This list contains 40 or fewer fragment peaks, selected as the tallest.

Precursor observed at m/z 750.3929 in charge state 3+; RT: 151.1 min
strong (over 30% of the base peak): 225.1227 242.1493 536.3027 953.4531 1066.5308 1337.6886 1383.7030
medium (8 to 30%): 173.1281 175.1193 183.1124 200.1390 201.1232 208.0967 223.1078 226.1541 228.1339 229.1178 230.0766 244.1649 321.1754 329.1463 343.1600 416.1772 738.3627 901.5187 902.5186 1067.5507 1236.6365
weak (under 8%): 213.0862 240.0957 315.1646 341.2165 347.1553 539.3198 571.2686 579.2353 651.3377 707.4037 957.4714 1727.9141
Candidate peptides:
1. LQVELDNVTGLLSQSDSKSSK picked at isotope +1, probability 0.85
2. something unlisted, probability 0.15
Modified residues: none; Explained intensity: 69%; Measured neutral mass: 2248.157 Da (M+1 peak); Order not shown by the fragments: L1-Q2, E4-V8, G10-L11, S13-Q14, S17-K18, S19-K21
Peak identities: 242.1493: b2, 953.4531: y9, 225.1227: b2-NH3, 1337.6886: y13, 1066.5308: y10, 536.3027: y5, 201.1232: int VT, 229.1178: int VE, 738.3627: y7, 183.1124: int VT-H2O, 1236.6365: y12, 321.1754: y3, 173.1281: int VT-CO, 228.1339: int QV, 343.1600: int LDN, 230.0766: int DN, 200.1390: int QV-CO, 329.1463: int DNV, 315.1646: int NVT, 651.3377: y6, 341.2165: b3

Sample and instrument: The sample material stems from Homo sapiens. The sample: material: colon mucosa biopsy; clinical group: rheumatoid arthritis, gastrointestinal healthy; method: label-free LC-MS/MS, Q Exactive Plus, positive DDA. The digesting enzyme was trypsin. The technique used to fragment the peptides was HCD.